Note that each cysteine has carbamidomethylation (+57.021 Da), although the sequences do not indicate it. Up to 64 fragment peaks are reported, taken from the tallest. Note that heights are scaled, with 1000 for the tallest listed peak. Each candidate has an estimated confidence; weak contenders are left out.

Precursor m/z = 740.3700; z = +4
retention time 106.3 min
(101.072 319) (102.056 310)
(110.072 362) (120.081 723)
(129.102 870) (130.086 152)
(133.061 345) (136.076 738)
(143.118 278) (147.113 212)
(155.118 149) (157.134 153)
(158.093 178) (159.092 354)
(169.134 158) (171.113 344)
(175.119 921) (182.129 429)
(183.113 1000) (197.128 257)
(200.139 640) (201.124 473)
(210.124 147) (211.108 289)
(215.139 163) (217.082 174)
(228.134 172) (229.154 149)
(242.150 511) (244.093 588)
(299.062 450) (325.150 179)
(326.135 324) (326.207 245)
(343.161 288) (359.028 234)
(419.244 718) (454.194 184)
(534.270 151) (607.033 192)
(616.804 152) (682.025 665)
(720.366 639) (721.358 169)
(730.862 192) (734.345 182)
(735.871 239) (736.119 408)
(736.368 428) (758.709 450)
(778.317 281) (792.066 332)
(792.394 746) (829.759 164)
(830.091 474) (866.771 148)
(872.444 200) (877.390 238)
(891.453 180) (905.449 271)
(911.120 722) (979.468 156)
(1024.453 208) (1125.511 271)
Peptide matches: {"QVDQLTN[Deamidated]DKARVEVERDNLAEDIMR": "favoured, 65%", "QVDQ[Deamidated]LTNDKARVEVERDNLAEDIMR": "outside chance, 30%"}
The site of the modification is ambiguous.
Observed mass: 2957.451 Da
Labelled peaks, taking the likeliest candidate: a1 at 101.072, immonium E at 102.056, y1-NH3 at 158.093, y1 at 175.119, int LT-H2O at 197.128, a2 at 200.139, y3^2 at 210.124, b2-NH3 at 211.108, int LT at 215.139, int TN[Deamidated] at 217.082, b2 at 228.134, int QL at 242.150, int DQ at 244.093, b3-H2O at 325.150, b3-NH3 at 326.135, b3 at 343.161, y3 at 419.244, b4-NH3 at 454.194, y4 at 534.270, y10^2 at 616.804, y17^3 at 682.025, y18^3 at 720.366, y12^2 at 730.862, y6 at 734.345, precursor-H2O^4 at 735.871, precursor-NH3^4 at 736.119, precursor-NH3^4+i at 736.368, y19^3 at 758.709, y20^3 at 792.394, y21^3 at 830.091, y23^3 at 911.120

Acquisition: Species sampled: Homo sapiens. Experimental condition: material: peripheral blood mononuclear cells; treatment: untreated control; extract: nuclear proteins; method: Q Exactive LC-MS/MS. The peptides result from digestion with trypsin. Method used for fragmentation: HCD.